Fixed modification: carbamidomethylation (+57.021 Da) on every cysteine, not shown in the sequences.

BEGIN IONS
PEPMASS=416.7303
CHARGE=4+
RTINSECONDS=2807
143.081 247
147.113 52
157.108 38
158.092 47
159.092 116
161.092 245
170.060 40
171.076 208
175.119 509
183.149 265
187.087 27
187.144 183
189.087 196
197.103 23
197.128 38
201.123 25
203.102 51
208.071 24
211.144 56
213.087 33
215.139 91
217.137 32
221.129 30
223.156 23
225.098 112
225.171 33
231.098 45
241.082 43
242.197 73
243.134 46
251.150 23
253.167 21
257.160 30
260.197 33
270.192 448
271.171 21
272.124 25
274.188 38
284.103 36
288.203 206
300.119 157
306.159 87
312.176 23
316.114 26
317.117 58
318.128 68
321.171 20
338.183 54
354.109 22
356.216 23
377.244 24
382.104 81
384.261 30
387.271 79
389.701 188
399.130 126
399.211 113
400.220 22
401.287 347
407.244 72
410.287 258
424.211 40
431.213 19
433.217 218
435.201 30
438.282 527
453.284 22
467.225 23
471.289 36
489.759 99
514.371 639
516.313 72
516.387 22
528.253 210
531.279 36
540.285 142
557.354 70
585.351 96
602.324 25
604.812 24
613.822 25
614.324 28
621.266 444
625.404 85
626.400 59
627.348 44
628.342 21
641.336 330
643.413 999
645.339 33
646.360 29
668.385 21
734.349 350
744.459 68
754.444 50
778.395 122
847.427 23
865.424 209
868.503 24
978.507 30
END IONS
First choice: RLPAFTLSHLESHR
Match probability: 99%
Alternatives: none
Formula: C74H118N24O20; Calculated monoisotopic mass: 1662.8954 Da; Error: -2.0 ppm; Cleavages seen: 11 of 13; Source protein: BOS complex subunit NCLN (NCLN, Q969V3); Position in protein: 379-392; Protein's organism: Homo sapiens; Precursor neutral mass: 1662.892 Da; Residues the ladder does not order: R1-L2, P3-A4
Matched peaks: {"y1": 175.119, "y2": 312.176, "y3": 399.211, "y4": 528.253, "y5": 641.336, "y5++": 321.171, "y6": 778.395, "y6++": 389.701, "y7": 865.424, "y7++": 433.217, "y8": 978.507, "y8++": 489.759, "y9++": 540.285, "y10++": 613.822, "b2": 270.192, "b4": 438.282, "b5": 585.351, "y1-H2O": 157.108, "y1-NH3": 158.092, "y7-H2O++": 424.211, "y9-H2O++": 531.279, "y10-H2O++": 604.812, "b2-NH3": 253.167, "b6-H2O": 668.385, "b8-H2O": 868.503, "a2": 242.197, "a4": 410.287, "a5": 557.354, "internal LSH": 338.183, "internal SHLE": 467.225, "y10++ isotope": 614.324}

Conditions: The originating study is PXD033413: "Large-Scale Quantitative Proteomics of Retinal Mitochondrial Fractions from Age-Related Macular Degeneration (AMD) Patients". The biological material was derived from Homo sapiens. Sample details: material: retinal pigment epithelium, organelle-enriched fraction; clinical group: no AMD (Minnesota Grading System stage 1). Proteins were proteolysed with trypsin. Note that the instrument was Orbitrap Fusion Lumos.